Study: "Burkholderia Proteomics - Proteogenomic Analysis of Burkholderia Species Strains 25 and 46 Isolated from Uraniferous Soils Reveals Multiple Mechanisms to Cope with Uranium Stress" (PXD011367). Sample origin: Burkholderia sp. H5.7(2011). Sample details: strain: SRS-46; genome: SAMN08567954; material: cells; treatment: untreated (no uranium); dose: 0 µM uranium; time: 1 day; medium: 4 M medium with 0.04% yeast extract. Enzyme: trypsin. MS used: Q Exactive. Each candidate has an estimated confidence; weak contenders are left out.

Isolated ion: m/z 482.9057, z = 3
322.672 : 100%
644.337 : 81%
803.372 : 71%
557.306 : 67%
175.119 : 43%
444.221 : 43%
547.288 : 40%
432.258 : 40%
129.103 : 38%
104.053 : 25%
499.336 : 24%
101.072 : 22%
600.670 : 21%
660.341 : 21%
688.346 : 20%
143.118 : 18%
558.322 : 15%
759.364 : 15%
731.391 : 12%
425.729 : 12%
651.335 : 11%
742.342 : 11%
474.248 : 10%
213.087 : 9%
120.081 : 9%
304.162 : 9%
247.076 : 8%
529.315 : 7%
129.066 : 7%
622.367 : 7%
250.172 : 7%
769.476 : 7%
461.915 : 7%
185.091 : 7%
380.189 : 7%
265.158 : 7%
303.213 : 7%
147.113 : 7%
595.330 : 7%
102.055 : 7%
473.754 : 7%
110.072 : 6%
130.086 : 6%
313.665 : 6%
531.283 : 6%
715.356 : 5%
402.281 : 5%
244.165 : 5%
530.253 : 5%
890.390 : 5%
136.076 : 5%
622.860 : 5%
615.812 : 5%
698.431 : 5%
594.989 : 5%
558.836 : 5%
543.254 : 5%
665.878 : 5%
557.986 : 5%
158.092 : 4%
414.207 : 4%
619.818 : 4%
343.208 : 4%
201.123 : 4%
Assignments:
102.06	immonium E
104.05	immonium M
158.09	b3 2+
175.12	y1
185.09	int(DP-CO)
213.09	int(DP)
247.08	int(MD)
304.16	y2
313.67	y5-H2O 2+
322.67	y5 2+
380.19	y6 2+
432.26	y3
444.22	b4
530.25	y4-NH3
547.29	y4
557.31	b5
644.34	y5
688.35	b6
742.34	y6-NH3
759.36	y6
803.37	b7
Proposed peptide: GRTELMDPDKER
Confidence: 0.99
Formula: C58H99N19O22S
Theoretical neutral mass: 1445.6933 Da
Error: +1.4 ppm
Share of listed intensity explained: 61%
Bond coverage: 9 of 11
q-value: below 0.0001
Residues the ladder does not order: G1-T3